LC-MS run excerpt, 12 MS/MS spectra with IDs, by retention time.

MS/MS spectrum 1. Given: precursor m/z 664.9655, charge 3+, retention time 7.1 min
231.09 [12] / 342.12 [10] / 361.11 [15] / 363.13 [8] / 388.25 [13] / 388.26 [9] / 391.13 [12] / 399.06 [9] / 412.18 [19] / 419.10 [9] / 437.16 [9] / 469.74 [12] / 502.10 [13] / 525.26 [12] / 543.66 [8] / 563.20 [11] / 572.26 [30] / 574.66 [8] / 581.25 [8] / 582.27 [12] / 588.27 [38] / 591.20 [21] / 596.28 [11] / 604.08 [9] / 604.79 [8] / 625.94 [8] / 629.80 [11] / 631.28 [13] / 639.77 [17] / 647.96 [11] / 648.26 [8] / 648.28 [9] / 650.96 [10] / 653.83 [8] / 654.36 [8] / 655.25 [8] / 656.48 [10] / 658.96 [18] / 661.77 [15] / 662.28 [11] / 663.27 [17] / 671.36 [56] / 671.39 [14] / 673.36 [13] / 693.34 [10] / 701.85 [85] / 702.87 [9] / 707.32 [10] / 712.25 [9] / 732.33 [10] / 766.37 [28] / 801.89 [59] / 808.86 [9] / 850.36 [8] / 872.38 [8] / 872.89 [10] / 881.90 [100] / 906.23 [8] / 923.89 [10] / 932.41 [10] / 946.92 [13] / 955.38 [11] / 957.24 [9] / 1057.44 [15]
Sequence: TEC[+57.0215]AEPPRDEHPADGALK (90%)
Calculated monoisotopic mass: 1991.9007 Da
Intensity explained: 58%
Backbone bonds with an ion: 9 of 17
Identified fragments: 881.90: y16++; 701.85: y13++; 801.89: y15++; 671.36: y7; 588.27: y16+++; 766.37: y14++; 591.20: b5; 412.18: int. PADGA; 658.96: parent-H2O+++; 661.77: b11++; 361.11: int. EC[+57.0215]A; 631.28: y17+++; 231.09: b2; 391.13: b3; 525.26: int. PADGAL; 596.28: y11-NH3++; 563.20: a5; 693.34: y13-NH3++; 923.89: b17++; 872.89: y16-H2O++; 732.33: int. PPRDEH; 388.26: y4; 604.79: y11++; 654.36: y7-NH3; 363.13: a3

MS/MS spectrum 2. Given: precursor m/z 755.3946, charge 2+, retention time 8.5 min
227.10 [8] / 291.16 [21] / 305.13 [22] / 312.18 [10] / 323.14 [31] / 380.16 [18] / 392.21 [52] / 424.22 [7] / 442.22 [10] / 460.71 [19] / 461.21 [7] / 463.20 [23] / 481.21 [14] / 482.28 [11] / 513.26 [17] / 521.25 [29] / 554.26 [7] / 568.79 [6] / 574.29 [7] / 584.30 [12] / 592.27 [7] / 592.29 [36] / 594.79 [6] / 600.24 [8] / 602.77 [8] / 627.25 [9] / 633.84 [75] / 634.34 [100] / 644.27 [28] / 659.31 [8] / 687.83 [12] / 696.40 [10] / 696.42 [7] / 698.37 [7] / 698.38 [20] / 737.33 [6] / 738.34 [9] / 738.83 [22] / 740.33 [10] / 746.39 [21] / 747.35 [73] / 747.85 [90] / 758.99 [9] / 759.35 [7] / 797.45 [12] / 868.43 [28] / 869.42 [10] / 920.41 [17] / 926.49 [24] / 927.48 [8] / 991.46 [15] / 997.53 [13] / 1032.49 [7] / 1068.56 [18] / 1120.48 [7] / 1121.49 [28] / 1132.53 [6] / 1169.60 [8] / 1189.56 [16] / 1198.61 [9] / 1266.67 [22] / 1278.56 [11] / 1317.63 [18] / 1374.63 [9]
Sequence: DKPTAAETTLAVHR (99%)
Calculated monoisotopic mass: 1508.7947 Da
Intensity explained: 32%
Backbone bonds with an ion: 9 of 13
Identified fragments: 634.34: y12++ 13C; 633.84: y12++; 926.49: y8; 1266.67: y12; 746.39: parent-H2O++; 1068.56: y10; 513.26: b5; 997.53: y9; 797.45: y7; 584.30: b6; 482.28: y4; 312.18: y2; 442.22: b4; 1198.61: b12; 227.10: b2-NH3; 1169.60: y11; 424.22: b4-H2O; 696.42: y6
Likely also present: HGQGTYLYAETGSK, charge 2, m/z 756.35; its peaks: 291.16: y3; 323.14: b3; 380.16: b4; 392.21: y4; 481.21: b5; 521.25: y5; 592.29: y6; 644.27: b6; 868.43: y8; 920.41: b8; 991.46: b9; 1189.56: y11; 1278.56: b12; 1317.63: y12; 1374.63: y13

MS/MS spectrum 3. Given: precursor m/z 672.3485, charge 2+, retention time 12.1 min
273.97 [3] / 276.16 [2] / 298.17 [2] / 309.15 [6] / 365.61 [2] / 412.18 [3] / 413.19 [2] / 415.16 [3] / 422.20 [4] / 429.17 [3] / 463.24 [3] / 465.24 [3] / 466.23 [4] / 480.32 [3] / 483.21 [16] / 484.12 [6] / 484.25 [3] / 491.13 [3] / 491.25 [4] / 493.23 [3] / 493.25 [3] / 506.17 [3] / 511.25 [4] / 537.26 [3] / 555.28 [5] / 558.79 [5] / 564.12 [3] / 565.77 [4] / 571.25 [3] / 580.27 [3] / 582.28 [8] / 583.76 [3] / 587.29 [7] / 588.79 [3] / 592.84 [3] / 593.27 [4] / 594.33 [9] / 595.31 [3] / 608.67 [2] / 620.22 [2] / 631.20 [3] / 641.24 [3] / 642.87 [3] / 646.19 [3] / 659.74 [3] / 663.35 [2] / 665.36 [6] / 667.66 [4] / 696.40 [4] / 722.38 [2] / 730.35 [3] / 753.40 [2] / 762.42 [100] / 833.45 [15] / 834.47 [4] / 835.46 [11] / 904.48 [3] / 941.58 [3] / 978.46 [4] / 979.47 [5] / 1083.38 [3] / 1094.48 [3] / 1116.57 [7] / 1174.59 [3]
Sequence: VAGPDAAPAPGPAPR (90%)
Calculated monoisotopic mass: 1342.6993 Da
Intensity explained: 48%
Backbone bonds with an ion: 7 of 14
Identified fragments: 762.42: y8; 833.45: y9; 594.33: y6; 582.28: b7; 1116.57: y12; 587.29: y13++; 665.36: y7; 558.79: y12++; 422.20: b5-H2O; 511.25: b6; 493.25: b6-H2O; 904.48: y10; 663.35: parent-H2O++

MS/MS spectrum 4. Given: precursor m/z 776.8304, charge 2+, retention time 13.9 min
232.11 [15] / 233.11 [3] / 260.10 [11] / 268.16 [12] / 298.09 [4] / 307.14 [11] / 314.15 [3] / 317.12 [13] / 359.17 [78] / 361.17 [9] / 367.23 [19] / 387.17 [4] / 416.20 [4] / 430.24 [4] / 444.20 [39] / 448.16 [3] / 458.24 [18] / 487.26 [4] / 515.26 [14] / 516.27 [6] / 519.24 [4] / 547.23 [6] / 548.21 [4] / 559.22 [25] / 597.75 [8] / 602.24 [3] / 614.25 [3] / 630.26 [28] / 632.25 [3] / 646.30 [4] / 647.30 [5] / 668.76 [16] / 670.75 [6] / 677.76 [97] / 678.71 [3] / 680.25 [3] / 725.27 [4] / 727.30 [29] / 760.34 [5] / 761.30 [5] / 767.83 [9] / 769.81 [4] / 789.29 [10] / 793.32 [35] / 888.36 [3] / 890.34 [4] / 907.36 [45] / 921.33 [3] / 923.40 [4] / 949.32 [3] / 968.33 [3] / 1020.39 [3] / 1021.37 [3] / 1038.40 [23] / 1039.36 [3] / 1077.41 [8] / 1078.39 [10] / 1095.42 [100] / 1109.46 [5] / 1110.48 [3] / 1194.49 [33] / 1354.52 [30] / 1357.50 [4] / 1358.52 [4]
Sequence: VVC[+57.0215]VGMNYADHC[+57.0215]K (99%)
Calculated monoisotopic mass: 1551.6632 Da
Intensity explained: 84%
Backbone bonds with an ion: 11 of 12
Identified fragments: 1095.42: y9; 677.76: y11++; 359.17: b3; 907.36: y7; 444.20: y3; 793.32: y6; 1194.49: y10; 1354.52: y11; 727.30: y12++; 630.26: y5; 559.22: y4; 1038.40: y8; 458.24: b4; 668.76: y11-H2O++; 232.11: int. VC[+57.0215]-CO; 515.26: b5; 317.12: int. C[+57.0215]VG; 307.14: y2; 260.10: int. VC[+57.0215]; 1078.39: y9-NH3; 767.83: parent-H2O++; 1077.41: y9-H2O; 597.75: y10++; 1109.46: b10; 760.34: b7; 548.21: y9++; 890.34: y7-NH3; 923.40: b8; 430.24: a4; 646.30: b6; 487.26: a5; 298.09: int. HC[+57.0215]; 448.16: int. C[+57.0215]VGM; 233.11: int. VC[+57.0215]-CO 13C; 1021.37: y8-NH3; 1020.39: y8-H2O

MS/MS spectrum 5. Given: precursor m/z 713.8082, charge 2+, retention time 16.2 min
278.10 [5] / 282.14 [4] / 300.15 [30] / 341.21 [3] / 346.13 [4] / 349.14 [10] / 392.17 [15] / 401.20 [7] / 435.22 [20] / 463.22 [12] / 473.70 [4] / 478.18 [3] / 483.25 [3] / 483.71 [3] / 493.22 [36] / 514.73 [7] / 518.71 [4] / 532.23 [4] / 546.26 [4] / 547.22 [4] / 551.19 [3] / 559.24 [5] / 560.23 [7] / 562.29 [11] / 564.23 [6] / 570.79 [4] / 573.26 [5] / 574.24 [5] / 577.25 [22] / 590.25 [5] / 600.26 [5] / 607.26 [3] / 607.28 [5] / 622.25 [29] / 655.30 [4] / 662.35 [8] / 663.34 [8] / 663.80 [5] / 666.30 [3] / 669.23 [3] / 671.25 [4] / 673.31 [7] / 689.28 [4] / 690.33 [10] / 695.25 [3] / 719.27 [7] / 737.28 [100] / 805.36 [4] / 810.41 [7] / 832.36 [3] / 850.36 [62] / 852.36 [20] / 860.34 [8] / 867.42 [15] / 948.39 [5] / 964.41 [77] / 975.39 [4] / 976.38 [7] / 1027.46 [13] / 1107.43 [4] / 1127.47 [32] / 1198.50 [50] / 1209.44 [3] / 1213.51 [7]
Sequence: VEAYNIDETC[+57.0215]GR (99%)
Calculated monoisotopic mass: 1425.6194 Da
Intensity explained: 70%
Backbone bonds with an ion: 8 of 11
Identified fragments: 737.28: y6; 964.41: y8; 850.36: y7; 1198.50: y10; 493.22: y4; 1127.47: y9; 300.15: b3; 622.25: y5; 577.25: b5; 435.22: a4; 392.17: y3; 463.22: b4; 690.33: b6; 662.35: a6; 560.23: b5-NH3; 673.31: b6-NH3; 719.27: y6-H2O; 564.23: y9++; 559.24: b5-H2O; 282.14: b3-H2O; 805.36: b7; 473.70: y8-H2O++; 832.36: y7-H2O

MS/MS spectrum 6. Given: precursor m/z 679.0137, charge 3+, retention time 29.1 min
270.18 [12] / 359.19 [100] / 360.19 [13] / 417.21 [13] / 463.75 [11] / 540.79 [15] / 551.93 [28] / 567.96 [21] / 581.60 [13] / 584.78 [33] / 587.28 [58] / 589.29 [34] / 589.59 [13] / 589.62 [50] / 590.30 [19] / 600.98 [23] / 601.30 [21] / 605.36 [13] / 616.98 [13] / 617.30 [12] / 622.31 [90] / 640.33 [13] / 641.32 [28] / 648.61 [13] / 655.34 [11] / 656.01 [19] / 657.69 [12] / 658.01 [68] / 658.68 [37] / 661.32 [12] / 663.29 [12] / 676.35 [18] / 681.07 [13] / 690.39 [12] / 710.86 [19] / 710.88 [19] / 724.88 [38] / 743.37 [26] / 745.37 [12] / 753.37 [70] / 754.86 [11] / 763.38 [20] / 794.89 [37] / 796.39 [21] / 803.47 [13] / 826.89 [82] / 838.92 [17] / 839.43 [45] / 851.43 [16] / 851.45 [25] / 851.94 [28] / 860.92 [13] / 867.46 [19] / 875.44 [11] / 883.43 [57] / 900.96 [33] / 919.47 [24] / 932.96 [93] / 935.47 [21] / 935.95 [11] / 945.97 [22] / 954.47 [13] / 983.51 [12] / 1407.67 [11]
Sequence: AVVLM[+15.9949]SHLGRPDGVPMPDK (99%)
Calculated monoisotopic mass: 2034.0391 Da
Intensity explained: 56%
Backbone bonds with an ion: 11 of 18
Identified fragments: 359.19: y3; 932.96: y17++; 622.31: y17+++; 826.89: y15++; 753.37: y14++; 587.28: y5; 883.43: y16++; 589.62: y16+++ 13C; 724.88: b14++; 794.89: y15-CH4SO++; 589.29: y16+++; 584.78: y11++; 900.96: y17-CH4SO++; 641.32: y12++; 743.37: y7; 867.46: b8; 838.92: b16++; 851.43: y16-CH4SO++; 540.79: b10++; 803.47: b8-CH4SO; 270.18: b3; 690.39: b7-CH4SO; 935.95: b18-H2O++; 655.34: y18+++

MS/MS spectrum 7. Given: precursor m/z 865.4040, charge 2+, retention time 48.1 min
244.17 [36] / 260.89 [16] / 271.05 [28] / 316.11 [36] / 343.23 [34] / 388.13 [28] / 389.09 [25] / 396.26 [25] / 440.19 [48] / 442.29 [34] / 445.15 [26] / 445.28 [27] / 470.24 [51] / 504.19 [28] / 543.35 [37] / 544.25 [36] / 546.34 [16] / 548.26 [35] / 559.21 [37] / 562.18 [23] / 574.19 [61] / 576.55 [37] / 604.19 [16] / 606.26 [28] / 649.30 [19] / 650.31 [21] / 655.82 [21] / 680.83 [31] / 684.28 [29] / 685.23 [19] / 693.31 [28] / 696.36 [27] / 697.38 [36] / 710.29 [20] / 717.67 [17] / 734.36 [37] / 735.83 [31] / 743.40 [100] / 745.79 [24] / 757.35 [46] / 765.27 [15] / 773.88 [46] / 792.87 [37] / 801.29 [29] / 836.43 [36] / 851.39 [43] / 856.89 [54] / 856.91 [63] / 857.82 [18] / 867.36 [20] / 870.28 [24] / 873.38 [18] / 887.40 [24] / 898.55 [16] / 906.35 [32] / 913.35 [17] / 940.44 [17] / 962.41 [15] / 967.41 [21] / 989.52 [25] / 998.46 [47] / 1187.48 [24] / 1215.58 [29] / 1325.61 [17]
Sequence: GEEEEEEELITVVPK (90%)
Calculated monoisotopic mass: 1728.8305 Da
Intensity explained: 20%
Backbone bonds with an ion: 8 of 14
Identified fragments: 856.91: parent-NH3++; 574.19: b5; 543.35: y5; 244.17: y2; 316.11: b3; 343.23: y3; 442.29: y4; 445.15: b4; 1187.48: b10; 685.23: b6-H2O; 898.55: y8

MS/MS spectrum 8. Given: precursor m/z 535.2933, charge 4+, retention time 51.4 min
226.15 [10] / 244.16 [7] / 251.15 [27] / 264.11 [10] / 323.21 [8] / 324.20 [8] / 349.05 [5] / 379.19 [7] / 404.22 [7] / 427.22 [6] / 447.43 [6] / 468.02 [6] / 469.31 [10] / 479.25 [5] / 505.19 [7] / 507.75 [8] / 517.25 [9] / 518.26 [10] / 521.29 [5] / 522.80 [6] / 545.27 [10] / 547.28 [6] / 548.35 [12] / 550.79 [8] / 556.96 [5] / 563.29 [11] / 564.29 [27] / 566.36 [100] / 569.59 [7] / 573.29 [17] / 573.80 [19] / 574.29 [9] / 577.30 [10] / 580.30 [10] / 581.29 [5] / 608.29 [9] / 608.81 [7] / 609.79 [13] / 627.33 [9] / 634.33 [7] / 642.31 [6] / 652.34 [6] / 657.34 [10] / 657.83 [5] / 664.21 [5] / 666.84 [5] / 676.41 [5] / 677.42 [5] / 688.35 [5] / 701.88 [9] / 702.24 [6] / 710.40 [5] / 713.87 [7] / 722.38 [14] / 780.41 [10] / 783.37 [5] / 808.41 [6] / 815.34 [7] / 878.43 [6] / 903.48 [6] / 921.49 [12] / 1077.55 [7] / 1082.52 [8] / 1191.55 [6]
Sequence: LHIDEILSHSWLQPPKPK (90%)
Calculated monoisotopic mass: 2137.1684 Da
Intensity explained: 42%
Backbone bonds with an ion: 8 of 17
Identified fragments: 566.36: y5; 251.15: b2; 564.29: b10-H2O++; 573.80: b10++ 13C; 573.29: b10++; 921.49: b8; 226.15: y2-H2O; 580.30: a5; 469.31: y4; 608.29: b5; 244.16: y2; 713.87: b12-H2O++; 903.48: b8-H2O; 479.25: b4

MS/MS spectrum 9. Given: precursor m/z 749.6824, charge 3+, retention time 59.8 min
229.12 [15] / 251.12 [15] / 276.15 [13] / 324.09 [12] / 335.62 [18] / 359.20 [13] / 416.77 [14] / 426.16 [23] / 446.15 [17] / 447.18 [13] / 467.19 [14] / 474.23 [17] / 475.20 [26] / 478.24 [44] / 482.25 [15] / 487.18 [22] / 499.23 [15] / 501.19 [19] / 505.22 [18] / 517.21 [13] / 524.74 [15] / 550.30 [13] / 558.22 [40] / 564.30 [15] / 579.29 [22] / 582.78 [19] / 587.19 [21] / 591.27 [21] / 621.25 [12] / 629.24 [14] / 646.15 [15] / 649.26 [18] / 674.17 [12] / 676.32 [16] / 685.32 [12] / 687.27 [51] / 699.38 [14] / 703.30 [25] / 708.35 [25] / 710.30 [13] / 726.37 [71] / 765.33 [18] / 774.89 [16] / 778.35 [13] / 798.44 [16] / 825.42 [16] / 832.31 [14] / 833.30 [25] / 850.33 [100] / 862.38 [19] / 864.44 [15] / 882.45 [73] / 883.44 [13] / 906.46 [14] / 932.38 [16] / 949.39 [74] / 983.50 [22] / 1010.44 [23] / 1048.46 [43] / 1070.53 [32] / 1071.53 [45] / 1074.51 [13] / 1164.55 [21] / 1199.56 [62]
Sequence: WGDAGAEYVVESTGVFTTTEK (99%)
Calculated monoisotopic mass: 2246.0379 Da
Intensity explained: 47%
Backbone bonds with an ion: 13 of 20
Identified fragments: 850.33: b8; 949.39: b9; 882.45: y8; 726.37: y6; 1199.56: y11; 687.27: b7; 478.24: y4; 1048.46: b10; 558.22: b6; 1070.53: y10; 708.35: y6-H2O; 983.50: y9; 579.29: y5; 825.42: y7; 864.44: y8-H2O; 832.31: b8-H2O; 276.15: y2

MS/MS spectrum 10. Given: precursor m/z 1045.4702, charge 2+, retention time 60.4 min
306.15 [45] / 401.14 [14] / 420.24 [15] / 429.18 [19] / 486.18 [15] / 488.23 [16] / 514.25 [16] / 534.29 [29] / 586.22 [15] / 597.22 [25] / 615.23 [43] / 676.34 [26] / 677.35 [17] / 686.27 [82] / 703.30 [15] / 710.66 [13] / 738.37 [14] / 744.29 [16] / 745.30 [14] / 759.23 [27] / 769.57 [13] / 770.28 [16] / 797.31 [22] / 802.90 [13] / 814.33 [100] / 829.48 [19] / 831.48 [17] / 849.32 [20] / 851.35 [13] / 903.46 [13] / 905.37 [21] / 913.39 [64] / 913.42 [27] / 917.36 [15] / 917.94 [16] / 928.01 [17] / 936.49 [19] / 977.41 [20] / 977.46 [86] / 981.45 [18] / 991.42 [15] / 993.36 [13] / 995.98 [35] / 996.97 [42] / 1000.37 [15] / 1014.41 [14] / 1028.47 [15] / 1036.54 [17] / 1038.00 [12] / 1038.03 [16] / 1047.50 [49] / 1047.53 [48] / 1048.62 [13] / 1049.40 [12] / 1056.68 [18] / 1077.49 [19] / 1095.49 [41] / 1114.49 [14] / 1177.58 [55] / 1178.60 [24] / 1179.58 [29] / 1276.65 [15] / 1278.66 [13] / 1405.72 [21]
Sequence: [-17.0265]-QSGGSSQAGAVTVSDVQELMR (90%)
Calculated monoisotopic mass: 2088.9746 Da
Intensity explained: 41%
Backbone bonds with an ion: 8 of 20
Identified fragments: 814.33: b10; 977.46: y8; 686.27: b8; 913.39: b11; 1177.58: y10; 306.15: y2; 615.23: b7; 1095.49: b13-H2O; 676.34: y5; 597.22: b7-H2O; 797.31: b10-NH3; 981.45: y20-NH3++; 917.94: y18++; 1276.65: y11; 738.37: y14++

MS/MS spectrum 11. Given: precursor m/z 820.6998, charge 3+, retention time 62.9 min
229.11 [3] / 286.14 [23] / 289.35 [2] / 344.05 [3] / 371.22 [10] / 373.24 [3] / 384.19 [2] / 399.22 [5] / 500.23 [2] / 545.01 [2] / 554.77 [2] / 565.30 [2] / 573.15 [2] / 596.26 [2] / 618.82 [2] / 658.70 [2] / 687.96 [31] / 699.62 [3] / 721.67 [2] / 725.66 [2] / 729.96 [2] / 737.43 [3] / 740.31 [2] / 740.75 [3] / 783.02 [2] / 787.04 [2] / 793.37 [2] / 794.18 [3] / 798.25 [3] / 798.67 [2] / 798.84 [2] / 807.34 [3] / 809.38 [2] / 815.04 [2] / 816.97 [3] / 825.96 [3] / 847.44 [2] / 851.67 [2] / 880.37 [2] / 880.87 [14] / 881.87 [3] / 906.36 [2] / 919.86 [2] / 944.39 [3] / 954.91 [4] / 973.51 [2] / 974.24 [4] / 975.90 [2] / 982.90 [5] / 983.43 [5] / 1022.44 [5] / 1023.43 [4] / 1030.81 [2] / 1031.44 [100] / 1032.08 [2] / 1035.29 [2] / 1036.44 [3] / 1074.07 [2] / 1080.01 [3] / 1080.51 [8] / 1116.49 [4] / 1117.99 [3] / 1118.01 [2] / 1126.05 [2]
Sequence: DLGLPGFFPSQEHEATWEDER (90%)
Calculated monoisotopic mass: 2459.1030 Da
Intensity explained: 53%
Backbone bonds with an ion: 6 of 20
Identified fragments: 1031.44: y17++; 286.14: b3; 880.87: y14++; 371.22: a4; 1022.44: y17-H2O++; 982.90: y16++; 399.22: b4; 1116.49: y19++; 229.11: b2; 807.34: y13++; 725.66: y18+++; 798.84: y13-NH3++; 847.44: b8; 815.04: parent-NH3+++

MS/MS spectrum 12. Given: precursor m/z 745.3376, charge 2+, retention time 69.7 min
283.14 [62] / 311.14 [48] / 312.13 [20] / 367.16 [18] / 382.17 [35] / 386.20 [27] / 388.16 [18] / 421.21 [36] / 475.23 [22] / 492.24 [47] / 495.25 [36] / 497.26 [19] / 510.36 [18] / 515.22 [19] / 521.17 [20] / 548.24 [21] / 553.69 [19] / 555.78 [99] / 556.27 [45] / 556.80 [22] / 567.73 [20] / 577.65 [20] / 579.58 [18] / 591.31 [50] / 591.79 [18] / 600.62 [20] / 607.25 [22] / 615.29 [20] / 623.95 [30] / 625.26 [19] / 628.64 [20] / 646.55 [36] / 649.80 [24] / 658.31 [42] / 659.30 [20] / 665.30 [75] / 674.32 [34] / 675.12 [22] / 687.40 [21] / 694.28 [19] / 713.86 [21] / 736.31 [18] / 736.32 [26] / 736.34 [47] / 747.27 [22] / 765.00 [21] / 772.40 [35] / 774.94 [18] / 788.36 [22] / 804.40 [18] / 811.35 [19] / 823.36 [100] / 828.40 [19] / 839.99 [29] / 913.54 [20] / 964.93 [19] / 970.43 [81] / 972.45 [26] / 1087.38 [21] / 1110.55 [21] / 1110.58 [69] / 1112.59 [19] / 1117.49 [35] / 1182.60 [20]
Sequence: GIDSFFSAPMDFR (90%)
Calculated monoisotopic mass: 1488.6708 Da
Intensity explained: 19%
Backbone bonds with an ion: 5 of 12
Identified fragments: 823.36: y7; 970.43: y8; 665.30: y5; 736.34: y6; 1117.49: y9; 736.32: b7-H2O

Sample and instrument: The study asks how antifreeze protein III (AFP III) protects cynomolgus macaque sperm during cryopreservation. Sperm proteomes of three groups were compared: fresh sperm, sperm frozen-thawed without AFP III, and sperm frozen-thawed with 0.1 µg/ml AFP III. The sample: organism: Macaca fascicularis; material: sperm. Enzymatic digestion was performed using trypsin. Recorded on timsTOF Pro.